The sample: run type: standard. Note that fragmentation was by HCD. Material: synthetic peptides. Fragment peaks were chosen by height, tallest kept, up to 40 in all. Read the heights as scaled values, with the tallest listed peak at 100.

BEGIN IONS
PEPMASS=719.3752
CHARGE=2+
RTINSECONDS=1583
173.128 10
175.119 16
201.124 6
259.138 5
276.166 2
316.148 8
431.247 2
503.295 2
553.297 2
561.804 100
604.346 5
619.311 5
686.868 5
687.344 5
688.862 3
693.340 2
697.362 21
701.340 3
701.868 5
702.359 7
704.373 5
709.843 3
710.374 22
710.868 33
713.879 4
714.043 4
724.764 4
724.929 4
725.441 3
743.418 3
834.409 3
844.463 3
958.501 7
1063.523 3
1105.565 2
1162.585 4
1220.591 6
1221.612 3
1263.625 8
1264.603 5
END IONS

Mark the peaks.
175.119 [y1], 276.166 [y2], 503.295 [y4], 604.346 [y5], 431.247 [y7 2+], 561.804 [y9 2+], 619.311 [y10 2+], 201.124 [b2], 316.148 [b3], 834.409 [b7], 1063.523 [b9], 1162.585 [b10], 1263.625 [b11], 259.138 [y2-NH3], 743.418 [y6-NH3], 844.463 [y7-NH3], 958.501 [y8-NH3], 1105.565 [y9-NH3], 553.297 [y9-NH3 2+], 1220.591 [y10-NH3], 173.128 [a2], 710.374 [precursor-H2O 2+], 710.868 [precursor-NH3 2+]

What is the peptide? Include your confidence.
SLDFNTRTQVTR
Confidence: confident, 99%
Also possible: nothing close